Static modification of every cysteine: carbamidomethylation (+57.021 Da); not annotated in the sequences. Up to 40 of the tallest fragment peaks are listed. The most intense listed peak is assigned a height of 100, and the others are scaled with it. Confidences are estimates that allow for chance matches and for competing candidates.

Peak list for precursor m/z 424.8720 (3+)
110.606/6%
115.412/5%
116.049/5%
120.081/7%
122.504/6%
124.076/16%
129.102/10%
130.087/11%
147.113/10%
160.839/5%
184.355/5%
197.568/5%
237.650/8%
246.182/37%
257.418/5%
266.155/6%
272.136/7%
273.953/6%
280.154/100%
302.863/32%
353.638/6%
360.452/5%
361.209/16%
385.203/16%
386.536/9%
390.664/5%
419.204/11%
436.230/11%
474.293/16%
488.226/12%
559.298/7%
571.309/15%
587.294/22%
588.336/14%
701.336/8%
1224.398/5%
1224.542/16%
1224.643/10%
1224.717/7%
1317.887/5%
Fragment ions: y1 at 147.113; y2 at 246.182; y3 at 361.209; y4 at 474.293; y4^2 at 237.650; y5 at 588.336; b2 at 272.136; b3 at 419.204; y1-H2O at 129.102; y1-NH3 at 130.087; y5-NH3 at 571.309; b4-H3PO4 at 488.226; b5-H3PO4 at 587.294; b6-H3PO4 at 701.336; imm F at 120.081
Proposed peptide: DRFS(+79.97)VNLDVK
Certainty: 0.99
Also possible: nothing close
Formula: C52H86N15O20P; Calculated mass: 1271.5911 Da; Precursor error: +2.4 ppm; Protein: Alpha-crystallin B chain (CRYAB, P02511); Protein's organism: Homo sapiens; Observed mass: 1271.594 Da

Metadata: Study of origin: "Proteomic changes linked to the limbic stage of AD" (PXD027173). Derived from Homo sapiens. Recorded for this sample: material: brain tissue, entorhinal cortex; clinical group: Alzheimer's disease (Braak stage III-IV); extract: Fe(III)-IMAC phosphopeptide enrichment. Proteins were proteolysed with trypsin. Acquired on Q Exactive HF with HCD.